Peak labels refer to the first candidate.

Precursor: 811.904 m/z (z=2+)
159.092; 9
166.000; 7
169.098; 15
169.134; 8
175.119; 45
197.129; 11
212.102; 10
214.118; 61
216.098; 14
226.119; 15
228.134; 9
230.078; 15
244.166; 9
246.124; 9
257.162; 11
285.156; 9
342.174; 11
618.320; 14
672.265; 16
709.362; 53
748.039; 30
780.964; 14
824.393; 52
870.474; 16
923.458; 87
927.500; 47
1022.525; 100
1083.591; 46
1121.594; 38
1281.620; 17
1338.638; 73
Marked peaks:
mz,ion
175.119,y1
709.362,y6
824.393,y7
923.458,y8
1022.525,y9
1121.594,y10
1281.620,y11
1338.638,y12
214.118,b3
285.156,b4
342.174,b5
257.162,a4
230.078,internal DN
Possible peptides:
1. AAAAGC[Carbamidomethyl]VVVDNSSVFR 99%
Molecular formula: C68H111N21O23S; Monoisotopic mass: 1621.7882 Da; Explained intensity: 66%; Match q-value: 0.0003; Observed mass: 1621.793 Da

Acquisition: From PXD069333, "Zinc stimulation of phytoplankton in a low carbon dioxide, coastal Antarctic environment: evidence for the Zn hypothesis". Proteins were digested with trypsin. The experiment used Orbitrap Fusion as its mass spectrometer.